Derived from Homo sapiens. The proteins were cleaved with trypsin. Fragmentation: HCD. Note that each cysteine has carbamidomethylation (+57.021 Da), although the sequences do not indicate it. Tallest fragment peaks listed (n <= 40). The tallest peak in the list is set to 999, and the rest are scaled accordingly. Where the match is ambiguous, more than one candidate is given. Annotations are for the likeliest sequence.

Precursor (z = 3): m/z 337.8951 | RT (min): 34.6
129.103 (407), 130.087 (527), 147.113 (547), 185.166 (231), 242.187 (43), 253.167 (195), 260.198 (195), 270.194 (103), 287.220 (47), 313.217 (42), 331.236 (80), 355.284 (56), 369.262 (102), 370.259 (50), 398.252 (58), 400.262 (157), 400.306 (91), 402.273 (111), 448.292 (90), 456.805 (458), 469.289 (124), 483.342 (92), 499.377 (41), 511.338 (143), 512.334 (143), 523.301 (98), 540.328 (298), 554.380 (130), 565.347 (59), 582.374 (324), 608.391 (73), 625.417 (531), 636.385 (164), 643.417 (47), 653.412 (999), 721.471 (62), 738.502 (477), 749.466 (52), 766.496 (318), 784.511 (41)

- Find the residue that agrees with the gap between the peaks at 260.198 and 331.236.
  Subtraction gives 71.038, which matches the residue mass of alanine (A) (71.037).

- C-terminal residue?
  K (lysine).

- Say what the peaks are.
  129.103 y1-H2O, 130.087 y1-NH3, 147.113 y1, 185.166 a2, 242.187 y2-H2O, 260.198 y2, 331.236 y3, 369.262 b3, 398.252 int(RLQ), 400.262 y7++, 402.273 y4, 448.292 y8-NH3++, 456.805 y8++, 469.289 int(RLQA), 511.338 int(LRLQ), 643.417 y6

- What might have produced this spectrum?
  {"VLRLQAAIK": "almost certain"}

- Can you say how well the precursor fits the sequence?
  Calculation gives m/z 337.8940, hence an error of +3.4 ppm.

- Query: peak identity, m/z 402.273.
  m/z 402.273 is assigned as y4, that is, the last 4 residues (AAIK), charge 1+.

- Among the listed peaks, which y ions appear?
  y1, y2, y3, y4, y6, y7 and y8.